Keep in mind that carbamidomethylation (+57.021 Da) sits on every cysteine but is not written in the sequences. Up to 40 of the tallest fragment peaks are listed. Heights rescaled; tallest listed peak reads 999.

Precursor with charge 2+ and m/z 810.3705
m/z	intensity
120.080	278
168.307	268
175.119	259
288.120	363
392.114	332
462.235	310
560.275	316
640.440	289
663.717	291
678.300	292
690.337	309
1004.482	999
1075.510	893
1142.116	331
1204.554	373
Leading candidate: TADAGEAWQVETEGR (prob. 99%)
Molecular formula: C67H102N20O27
Calculated monoisotopic mass: 1618.7223 Da
Cleavages seen: 7 of 14
Protein match: DNA mismatch repair protein MutL (mutL, Q9HUL8)
Residues whose order the peaks leave open: T1-D3, A4-G5, W8-Q9, V10-E11, T12-G14
Assigned peaks:
m/z 175.119: y1
m/z 288.120: b3
m/z 462.235: y4
m/z 690.337: y6
m/z 1004.482: y8
m/z 1075.510: y9
m/z 1204.554: y10

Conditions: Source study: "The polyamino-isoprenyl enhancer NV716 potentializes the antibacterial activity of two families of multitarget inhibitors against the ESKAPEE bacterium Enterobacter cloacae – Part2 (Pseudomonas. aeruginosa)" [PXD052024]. The analysed material came from Pseudomonas aeruginosa BWHPSA046. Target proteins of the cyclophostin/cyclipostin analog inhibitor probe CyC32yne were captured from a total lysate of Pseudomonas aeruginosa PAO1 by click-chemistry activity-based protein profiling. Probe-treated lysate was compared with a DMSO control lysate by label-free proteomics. Conditions of this sample: strain: PAO1; material: total cell lysate; extract: streptavidin enrichment of desthiobiotin-clicked proteins. Proteolytic enzyme: trypsin. The data come from Q Exactive Plus. Fragment peaks have been charge-reduced to 1+ wherever their charge could be determined.